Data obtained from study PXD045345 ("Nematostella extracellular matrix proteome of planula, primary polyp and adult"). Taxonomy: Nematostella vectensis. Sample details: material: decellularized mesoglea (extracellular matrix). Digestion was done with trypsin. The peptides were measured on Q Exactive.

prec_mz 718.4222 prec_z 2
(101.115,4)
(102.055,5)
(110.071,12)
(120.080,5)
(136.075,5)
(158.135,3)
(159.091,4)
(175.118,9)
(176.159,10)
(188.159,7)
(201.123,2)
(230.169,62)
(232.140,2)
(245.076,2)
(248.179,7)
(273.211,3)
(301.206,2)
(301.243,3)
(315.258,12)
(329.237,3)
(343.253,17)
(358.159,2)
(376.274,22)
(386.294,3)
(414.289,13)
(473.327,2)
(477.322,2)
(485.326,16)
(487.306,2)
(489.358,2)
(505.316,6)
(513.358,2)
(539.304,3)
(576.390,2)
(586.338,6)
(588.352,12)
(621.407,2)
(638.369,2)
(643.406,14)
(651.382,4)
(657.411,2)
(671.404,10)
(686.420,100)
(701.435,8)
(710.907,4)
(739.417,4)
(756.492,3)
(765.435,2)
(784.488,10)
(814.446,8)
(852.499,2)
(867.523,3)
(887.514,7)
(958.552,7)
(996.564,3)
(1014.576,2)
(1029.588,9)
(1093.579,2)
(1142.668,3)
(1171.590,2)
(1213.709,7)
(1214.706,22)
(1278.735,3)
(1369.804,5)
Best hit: (tmt)-LAAWLM(ox)EK(tmt) (confident)
Precursor mass error: -0.8 ppm; Intensity explained: 67%; Backbone bonds with an ion: 7 of 7; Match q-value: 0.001; Protein: Calponin-homology (CH) domain-containing protein (NEMVEDRAFT_v1g105300, A7S5D1); Location: 512-519; Protein's organism: Nematostella vectensis; Precursor neutral mass: 1434.830 Da; Stretches of unproven order: none
Annotation:
mz,ion
376.274,y1
505.316,y2
765.435,y4
1093.579,y7
343.253,b1
414.289,b2
485.326,b3
671.404,b4
784.488,b5
487.306,y2-H2O
588.352,y3-CH4SO
701.435,y4-CH4SO
887.514,y5-CH4SO
958.552,y6-CH4SO
1029.588,y7-CH4SO
867.523,b6-CH4SO
996.564,b7-CH4SO
315.258,a1
386.294,a2
643.406,a4
756.492,a5
686.420,precursor-CH4SO(2+)
102.055,imm E
159.091,imm W
230.169,cleaved tag